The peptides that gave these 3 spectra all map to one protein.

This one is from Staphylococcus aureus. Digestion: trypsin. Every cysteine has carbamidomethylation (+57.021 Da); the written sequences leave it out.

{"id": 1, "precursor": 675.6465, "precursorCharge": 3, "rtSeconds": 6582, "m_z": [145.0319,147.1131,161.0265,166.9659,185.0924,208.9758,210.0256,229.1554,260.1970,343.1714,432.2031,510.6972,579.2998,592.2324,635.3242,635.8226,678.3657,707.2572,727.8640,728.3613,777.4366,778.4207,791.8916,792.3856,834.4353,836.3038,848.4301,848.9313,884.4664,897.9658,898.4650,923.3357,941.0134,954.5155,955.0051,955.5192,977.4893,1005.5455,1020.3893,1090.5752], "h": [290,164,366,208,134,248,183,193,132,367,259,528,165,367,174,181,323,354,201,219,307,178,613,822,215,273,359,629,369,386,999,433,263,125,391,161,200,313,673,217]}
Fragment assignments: y3 +PCR at 432.2031, y4 +C at 592.2324, y5 +D at 707.2572, y6 +E at 836.3038, y7 +S at 923.3357, y8 +P at 1020.3893, y8 2+ at 510.6972, b5 at 579.2998, b6 +V at 678.3657, b7 +V at 777.4366, b9 +LD at 1005.5455
Ranking: {"MGYKVVVLDPSEDCPCR": "confident, 99%"}

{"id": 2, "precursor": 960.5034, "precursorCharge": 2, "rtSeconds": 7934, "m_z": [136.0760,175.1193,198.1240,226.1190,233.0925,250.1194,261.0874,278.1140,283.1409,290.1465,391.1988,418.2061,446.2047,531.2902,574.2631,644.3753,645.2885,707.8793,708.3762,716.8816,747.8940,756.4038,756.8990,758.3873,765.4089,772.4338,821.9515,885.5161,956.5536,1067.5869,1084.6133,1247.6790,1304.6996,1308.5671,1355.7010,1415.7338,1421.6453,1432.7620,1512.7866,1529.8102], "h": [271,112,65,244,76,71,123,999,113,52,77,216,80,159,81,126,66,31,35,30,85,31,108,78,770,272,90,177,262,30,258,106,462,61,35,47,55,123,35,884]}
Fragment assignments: y1 +R at 175.1193, y2 +D at 290.1465, y3 +Q at 418.2061, y4 +L at 531.2902, y5 +L at 644.3753, y6 +Q at 772.4338, y7 +I at 885.5161, y8 +A at 956.5536, y9 +Q at 1084.6133, y10 +Y at 1247.6790, y11 +G at 1304.6996, y12 +Q at 1432.7620, y12 2+ at 716.8816, y13 +P at 1529.8102, y13 2+ at 765.4089, y14 2+ +I at 821.9515, b2 +YN at 278.1140, b3 +I at 391.1988, y9-NH3 at 1067.5869, y12-NH3 at 1415.7338, y12-H2O 2+ at 707.8793, y12-NH3 2+ at 708.3762, y13-NH3 at 1512.7866, y13-H2O 2+ at 756.4038, y13-NH3 2+ at 756.8990, b2-NH3 at 261.0874, a2 at 250.1194, int(PQ-CO) at 198.1240, int(PQ) at 226.1190, int(PQG) at 283.1409, int(PQGY) at 446.2047, int(PQGYQ) at 574.2631, immonium Y at 136.0760
Ranking: {"YNIPQGYQAIQLLQDR": "confident, 99%"}

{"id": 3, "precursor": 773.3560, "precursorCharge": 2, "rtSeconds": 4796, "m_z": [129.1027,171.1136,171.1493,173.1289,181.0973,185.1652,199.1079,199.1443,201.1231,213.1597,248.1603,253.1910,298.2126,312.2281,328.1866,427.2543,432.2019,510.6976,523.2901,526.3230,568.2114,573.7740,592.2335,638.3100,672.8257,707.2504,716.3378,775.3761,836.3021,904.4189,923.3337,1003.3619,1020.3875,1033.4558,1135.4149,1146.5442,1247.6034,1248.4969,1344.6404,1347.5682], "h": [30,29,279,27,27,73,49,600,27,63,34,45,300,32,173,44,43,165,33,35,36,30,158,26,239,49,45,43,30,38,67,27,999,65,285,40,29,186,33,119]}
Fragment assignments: y3 +PCR at 432.2019, y4 +C at 592.2335, y6 +ED at 836.3021, y7 +S at 923.3337, y8 +P at 1020.3875, y8 2+ at 510.6976, y9 +D at 1135.4149, y9 2+ at 568.2114, y10 +L at 1248.4969, y11 +V at 1347.5682, b2 +VV at 199.1443, b3 +V at 298.2126, b5 +LD at 526.3230, y8-NH3 at 1003.3619, a2 at 171.1493, int(VL-CO) at 185.1652, int(VL) at 213.1597, int(VVL) at 312.2281, int(VLD) at 328.1866, int(VVLD) at 427.2543
Ranking: {"VVVLDPSEDCPCR": "confident, 99%"}
Further peaks fit a co-eluting peptide: LSPTIEEHDFQTK, charge 2, m/z 772.88; its peaks: b2 at 201.1231, y2 at 248.1603, y4 at 523.2901, y5 at 638.3100, y6 at 775.3761, y7 at 904.4189, y8 at 1033.4558, y9 at 1146.5442, y11 at 1344.6404

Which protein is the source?
N5-carboxyaminoimidazole ribonucleotide synthase (purK, Q99V32).

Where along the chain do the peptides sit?
MGYKVVVLDPSEDCPCR (31-47), VVVLDPSEDCPCR (35-47), YNIPQGYQAIQLLQDR (93-108).

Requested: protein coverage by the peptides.
Coverage by residue: 33 of 374 (9%).